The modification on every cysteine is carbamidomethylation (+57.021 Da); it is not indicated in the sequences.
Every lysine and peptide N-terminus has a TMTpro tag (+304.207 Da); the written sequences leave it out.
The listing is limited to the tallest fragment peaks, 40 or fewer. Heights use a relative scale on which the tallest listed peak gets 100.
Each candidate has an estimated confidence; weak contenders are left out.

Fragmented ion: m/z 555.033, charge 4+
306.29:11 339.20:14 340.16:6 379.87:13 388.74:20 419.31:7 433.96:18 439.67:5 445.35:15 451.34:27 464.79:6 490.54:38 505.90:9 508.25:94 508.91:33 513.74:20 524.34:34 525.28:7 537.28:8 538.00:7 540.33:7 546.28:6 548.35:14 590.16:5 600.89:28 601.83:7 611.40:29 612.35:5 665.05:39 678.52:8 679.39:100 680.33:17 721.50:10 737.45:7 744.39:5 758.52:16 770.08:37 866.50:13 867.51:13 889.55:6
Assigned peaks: 451.34 -> y1 +K | 611.40 -> y2 +C | 306.29 -> y2^2 | 758.52 -> y3 +F | 379.87 -> y3^2 | 508.25 -> y5^2 +PC | 600.89 -> y7^2 +GQ | 665.05 -> y8^2 +Q | 770.08 -> y10^2 +PI | 548.35 -> b3 +DAG | 679.39 -> b4 +M | 388.74 -> b5^2 +P | 889.55 -> b6 +I | 445.35 -> b6^2 | 538.00 -> b8^2 +QG | 721.50 -> y9^2 or b11-18^2 | 612.35 -> y2 M+1 | 680.33 -> b4 M+1
Plausible peptides:
  DAGMPIQGQPCFCK (99%)

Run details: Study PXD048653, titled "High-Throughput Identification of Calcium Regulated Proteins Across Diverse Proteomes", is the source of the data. The material is from Homo sapiens. HEK293T lysate mixed with EGTA, CaCl2, MgCl2 or both, heated 42-62 °C, soluble fraction collected; reduced, alkylated, SP3 cleanup, LysC/trypsin digestion, TMTpro labelling, fractionation; Orbitrap Eclipse LC-MS/MS. Sample conditions: strain: HEK293T; material: cell lysate, soluble fraction after heating; treatment: thermal gradient 42-62 °C (PISA); fraction: 3. Proteins were digested with trypsin. MS instrument: Orbitrap Eclipse | fragmentation: CID. Fragment masses are of low resolution, good to about 0.5 m/z.